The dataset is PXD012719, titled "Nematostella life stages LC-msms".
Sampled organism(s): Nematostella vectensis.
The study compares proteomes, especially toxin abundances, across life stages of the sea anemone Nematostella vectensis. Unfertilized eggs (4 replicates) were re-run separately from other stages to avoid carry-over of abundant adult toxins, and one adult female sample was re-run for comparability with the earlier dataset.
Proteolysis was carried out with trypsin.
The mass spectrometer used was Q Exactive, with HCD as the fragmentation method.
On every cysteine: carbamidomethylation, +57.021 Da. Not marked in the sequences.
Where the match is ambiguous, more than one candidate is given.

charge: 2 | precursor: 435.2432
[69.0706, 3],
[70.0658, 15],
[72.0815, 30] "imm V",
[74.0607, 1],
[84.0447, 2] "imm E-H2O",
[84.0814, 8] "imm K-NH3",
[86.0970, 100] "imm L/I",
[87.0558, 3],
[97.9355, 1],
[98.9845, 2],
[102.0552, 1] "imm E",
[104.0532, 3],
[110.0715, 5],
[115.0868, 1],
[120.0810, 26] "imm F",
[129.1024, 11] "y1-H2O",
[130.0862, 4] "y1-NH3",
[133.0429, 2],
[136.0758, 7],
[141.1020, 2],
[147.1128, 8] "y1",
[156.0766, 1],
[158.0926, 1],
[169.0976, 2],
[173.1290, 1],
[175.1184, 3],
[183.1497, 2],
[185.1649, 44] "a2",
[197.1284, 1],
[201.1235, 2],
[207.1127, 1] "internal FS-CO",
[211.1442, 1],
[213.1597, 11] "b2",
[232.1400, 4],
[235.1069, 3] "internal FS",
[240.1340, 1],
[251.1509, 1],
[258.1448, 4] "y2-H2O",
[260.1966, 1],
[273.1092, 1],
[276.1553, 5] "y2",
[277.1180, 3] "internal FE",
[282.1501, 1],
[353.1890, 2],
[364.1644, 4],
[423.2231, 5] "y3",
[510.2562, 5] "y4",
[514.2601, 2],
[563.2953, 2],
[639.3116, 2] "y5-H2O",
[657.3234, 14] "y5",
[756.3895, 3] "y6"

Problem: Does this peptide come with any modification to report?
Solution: No, none to report.

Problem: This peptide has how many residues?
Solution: 7 residues in total.

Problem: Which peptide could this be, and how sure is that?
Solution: IVFSFEK - very high, 99%

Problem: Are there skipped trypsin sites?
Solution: No, none.